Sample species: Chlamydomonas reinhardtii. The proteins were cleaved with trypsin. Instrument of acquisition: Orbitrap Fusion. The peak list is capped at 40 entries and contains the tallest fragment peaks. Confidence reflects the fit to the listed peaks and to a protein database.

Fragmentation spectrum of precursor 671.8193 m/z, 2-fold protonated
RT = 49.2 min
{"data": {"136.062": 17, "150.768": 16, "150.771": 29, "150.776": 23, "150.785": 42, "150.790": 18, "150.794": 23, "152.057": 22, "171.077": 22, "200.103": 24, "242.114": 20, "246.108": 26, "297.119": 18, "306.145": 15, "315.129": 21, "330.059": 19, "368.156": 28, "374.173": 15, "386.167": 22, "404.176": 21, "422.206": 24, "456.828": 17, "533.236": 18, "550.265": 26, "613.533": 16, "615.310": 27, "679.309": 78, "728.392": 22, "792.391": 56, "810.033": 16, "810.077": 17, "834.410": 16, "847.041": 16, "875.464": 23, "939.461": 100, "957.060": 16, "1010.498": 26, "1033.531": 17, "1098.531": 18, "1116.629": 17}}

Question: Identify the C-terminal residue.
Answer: It is lysine (K).

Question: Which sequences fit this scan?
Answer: SGTSAFLEQM(ox)QK (prob. 99%)

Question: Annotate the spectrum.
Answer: 422.206 (y3), 550.265 (y4), 679.309 (y5), 792.391 (y6), 939.461 (y7), 1010.498 (y8), 246.108 (b3), 404.176 (b5), 615.310 (y5-CH4SO), 728.392 (y6-CH4SO), 875.464 (y7-CH4SO), 1033.531 (y9-CH4SO), 315.129 (b4-H2O), 386.167 (b5-H2O), 533.236 (b6-H2O), 306.145 (SAF internal)

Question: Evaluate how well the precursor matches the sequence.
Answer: The m/z should be 671.8190 in theory, so the error is +0.4 ppm.

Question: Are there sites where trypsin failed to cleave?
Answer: Zero.

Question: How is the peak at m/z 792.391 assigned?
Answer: The peak at m/z 792.391 is y6: the last 6 residues (LEQMQK), charge 1+.